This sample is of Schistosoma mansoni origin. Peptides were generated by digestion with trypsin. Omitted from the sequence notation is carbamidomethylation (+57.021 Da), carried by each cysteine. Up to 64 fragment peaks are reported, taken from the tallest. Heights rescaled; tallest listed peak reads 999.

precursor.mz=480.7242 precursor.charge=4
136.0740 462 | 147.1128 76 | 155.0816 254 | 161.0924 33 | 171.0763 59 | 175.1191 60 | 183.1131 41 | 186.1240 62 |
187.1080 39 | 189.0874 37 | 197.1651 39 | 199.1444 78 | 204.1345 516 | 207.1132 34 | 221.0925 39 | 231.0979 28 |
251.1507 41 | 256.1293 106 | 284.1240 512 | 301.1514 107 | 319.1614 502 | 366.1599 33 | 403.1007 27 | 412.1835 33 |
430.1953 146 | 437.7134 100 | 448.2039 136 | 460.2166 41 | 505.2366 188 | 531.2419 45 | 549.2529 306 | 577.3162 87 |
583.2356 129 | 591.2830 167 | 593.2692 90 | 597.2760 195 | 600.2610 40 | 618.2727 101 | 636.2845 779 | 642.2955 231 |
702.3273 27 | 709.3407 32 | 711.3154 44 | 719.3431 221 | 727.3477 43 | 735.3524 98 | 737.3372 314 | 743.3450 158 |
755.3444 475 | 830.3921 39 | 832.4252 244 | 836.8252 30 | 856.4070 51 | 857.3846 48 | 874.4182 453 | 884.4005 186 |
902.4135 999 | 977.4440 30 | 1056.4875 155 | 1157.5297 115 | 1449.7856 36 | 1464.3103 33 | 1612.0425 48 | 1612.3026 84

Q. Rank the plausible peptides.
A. RDSTHGTFPGEVSTEN(deam)GK 0.99

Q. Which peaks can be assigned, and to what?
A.
y1: 147.11
internal-PG: 155.08
internal-ST-CO: 161.09
internal-ST-H2O: 171.08
y2-H2O: 186.12
y2-NH3: 187.11
internal-ST: 189.09
y2: 204.13
internal-TE: 231.10
internal-PGE: 284.12
y3-H2O: 301.15
y3: 319.16
y4-H2O: 430.20
y4: 448.20
b4: 460.22
y5-H2O: 531.24
y5: 549.25
b11 2+: 593.27
b5: 597.28
y6-H2O: 618.27
y6: 636.28
a7: 727.35
y7: 735.35
b7-H2O: 737.34
b7: 755.34
a8: 874.42
b8-H2O: 884.40
b8: 902.41
b10: 1056.49

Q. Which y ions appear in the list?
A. y1, y2, y3, y4, y5, y6 and y7.

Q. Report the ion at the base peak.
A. The ion at m/z 902.4135 is b8, corresponding to the first 8 residues (RDSTHGTF), charge 1+.

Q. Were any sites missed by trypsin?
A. 1, C-terminal to R1.

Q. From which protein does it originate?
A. Glyceraldehyde-3-phosphate dehydrogenase (P20287), residues 49 to 66 (not unique: other genes encoding it, 1).